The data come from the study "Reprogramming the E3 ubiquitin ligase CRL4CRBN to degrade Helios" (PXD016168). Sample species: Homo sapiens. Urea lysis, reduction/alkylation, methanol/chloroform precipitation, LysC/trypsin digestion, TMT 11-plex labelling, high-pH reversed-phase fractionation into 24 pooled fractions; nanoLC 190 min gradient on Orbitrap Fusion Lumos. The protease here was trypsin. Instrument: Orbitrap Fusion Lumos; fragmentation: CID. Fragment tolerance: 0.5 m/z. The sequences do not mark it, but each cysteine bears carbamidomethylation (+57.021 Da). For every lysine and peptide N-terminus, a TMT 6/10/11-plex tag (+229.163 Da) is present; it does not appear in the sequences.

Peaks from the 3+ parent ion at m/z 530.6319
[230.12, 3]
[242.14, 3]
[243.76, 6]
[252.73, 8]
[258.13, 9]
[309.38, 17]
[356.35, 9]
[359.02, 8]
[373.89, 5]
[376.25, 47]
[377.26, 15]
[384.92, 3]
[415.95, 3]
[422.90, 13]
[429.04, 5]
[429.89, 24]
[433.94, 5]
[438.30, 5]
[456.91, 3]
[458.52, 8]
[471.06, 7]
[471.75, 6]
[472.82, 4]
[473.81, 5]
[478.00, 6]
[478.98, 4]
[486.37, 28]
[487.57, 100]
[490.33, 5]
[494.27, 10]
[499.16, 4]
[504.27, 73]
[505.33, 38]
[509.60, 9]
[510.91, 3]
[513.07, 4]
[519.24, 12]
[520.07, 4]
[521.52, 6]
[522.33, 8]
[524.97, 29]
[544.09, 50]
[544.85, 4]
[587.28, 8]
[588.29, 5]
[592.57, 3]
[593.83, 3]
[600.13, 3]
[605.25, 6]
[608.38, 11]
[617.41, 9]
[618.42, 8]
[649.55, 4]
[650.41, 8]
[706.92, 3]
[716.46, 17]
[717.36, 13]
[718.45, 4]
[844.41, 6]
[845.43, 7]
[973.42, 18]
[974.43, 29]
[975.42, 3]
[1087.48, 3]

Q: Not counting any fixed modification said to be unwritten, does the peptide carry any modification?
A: No modification to report.

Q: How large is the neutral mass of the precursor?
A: It comes to 1588.874 Da, via (m/z − 1.00728) × 3.

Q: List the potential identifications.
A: DELEQELQK (confidence 99%)

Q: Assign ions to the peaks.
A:
* 487.57 = b6^2
* 504.27 = y2
* 544.09 = b7^2
* 376.25 = y1
* 524.97 = p-18^3
* 486.37 = y2-18
* 973.42 = b6
* 716.46 = b4
* 309.38 = y3^2
* 377.26 = y1 M+1
* 422.90 = b5^2
* 617.41 = y3
* 359.02 = b4^2
* 252.73 = y2^2
* 587.28 = b3
* 844.41 = b5
* 373.89 = y4^2